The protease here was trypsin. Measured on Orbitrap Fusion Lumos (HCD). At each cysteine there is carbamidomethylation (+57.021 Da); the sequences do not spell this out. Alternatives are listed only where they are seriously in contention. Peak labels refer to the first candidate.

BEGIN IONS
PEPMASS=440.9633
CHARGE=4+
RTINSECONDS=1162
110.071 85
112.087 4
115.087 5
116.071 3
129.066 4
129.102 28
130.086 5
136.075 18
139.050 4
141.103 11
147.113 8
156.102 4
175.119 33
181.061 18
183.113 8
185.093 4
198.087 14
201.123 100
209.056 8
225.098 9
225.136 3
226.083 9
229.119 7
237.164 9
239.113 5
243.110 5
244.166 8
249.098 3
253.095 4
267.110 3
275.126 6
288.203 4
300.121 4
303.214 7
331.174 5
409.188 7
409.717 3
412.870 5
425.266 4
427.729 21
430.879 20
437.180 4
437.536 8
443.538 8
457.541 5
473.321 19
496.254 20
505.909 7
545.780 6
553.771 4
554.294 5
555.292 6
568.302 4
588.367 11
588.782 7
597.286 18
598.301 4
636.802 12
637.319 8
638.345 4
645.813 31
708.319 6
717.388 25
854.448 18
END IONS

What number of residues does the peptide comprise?
15 residues long.

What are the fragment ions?
175.119	y1
303.214	y2
473.321	y4
237.164	y4^2
717.388	y6
854.448	y7
427.729	y7^2
496.254	y8^2
331.174	y8^3
553.771	y9^2
597.286	y10^2
645.813	y11^2
430.879	y11^3
229.119	b2
636.802	y11-H2O^2
201.123	a2
185.093	internal-PS
225.098	internal-DH-CO
239.113	internal-HE-CO
243.110	internal-QN
249.098	internal-HE-H2O
253.095	internal-DH
267.110	internal-HE
275.126	internal-HH
300.121	internal-PSD
437.180	internal-PSDH
110.071	H immonium
112.087	R-NH3 immonium

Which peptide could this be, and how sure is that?
DLQNPSDHHEDGIKR
Reliability: very high

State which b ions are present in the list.
b2.

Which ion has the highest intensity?
The ion a2 accounts for m/z 201.123: the first 2 residues (DL), charge 1+, minus CO.

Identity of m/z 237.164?
m/z 237.164 is due to y4^2, that is, the last 4 residues (GIKR), charge 2+.